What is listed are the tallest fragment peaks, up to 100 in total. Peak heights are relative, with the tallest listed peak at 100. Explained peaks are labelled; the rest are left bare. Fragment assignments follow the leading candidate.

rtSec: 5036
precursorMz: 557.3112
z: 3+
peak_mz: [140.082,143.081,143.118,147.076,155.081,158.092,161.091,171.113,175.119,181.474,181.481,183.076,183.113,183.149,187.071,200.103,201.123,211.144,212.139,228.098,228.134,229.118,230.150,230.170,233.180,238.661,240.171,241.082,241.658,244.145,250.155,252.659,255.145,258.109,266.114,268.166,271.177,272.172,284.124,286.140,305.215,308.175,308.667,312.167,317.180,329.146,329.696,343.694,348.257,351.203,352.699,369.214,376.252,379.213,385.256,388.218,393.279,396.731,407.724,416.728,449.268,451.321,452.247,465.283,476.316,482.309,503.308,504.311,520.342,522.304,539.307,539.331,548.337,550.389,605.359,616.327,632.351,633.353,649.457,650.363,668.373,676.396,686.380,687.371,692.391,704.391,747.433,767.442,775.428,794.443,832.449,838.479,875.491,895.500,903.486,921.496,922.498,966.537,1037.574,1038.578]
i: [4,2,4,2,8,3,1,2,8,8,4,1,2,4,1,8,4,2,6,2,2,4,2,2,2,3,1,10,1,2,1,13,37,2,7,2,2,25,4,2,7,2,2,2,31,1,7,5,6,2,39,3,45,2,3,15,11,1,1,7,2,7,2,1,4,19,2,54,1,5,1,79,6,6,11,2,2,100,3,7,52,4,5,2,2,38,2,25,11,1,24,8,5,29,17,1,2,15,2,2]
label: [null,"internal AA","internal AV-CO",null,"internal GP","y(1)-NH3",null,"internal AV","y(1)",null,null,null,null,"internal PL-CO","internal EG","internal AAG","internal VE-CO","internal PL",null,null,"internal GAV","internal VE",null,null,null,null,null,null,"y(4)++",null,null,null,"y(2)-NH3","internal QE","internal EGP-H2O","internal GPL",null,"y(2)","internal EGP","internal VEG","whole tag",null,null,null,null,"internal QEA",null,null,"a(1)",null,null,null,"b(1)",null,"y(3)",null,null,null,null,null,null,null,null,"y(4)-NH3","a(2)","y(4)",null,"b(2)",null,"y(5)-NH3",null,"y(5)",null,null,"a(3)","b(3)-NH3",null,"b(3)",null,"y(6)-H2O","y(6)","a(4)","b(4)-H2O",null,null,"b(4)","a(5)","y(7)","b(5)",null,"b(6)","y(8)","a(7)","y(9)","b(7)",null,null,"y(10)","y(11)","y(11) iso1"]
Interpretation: (tmtpro)-AQEAAGAVEGPLPR, almost certain
Modified residues: a TMTpro tag on the N-terminus; Chemical formula: C66[13C]7H121N19[15N]2O23; Precursor error: -0.1 ppm; Intensity explained: 75%; Bond coverage: 13 of 13; Protein match: Spectrin beta chain (Sptbn4, Q8VIE5); Organism: Mus musculus; Order not fixed by the main ion series: none

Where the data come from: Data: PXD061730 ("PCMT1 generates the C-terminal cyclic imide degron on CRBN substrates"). Species in the dataset: Homo sapiens and Mus musculus. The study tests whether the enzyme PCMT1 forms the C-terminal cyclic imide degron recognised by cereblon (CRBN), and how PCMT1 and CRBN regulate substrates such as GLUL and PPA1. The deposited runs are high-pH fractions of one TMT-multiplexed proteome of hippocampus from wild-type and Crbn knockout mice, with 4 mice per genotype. Sample conditions: run type: fraction series; material: hippocampus; tmt channels: wild type and Crbn knockout mice (4 each); fraction: 14. enzyme=trypsin. Instrument: Orbitrap Eclipse; fragmentation: HCD.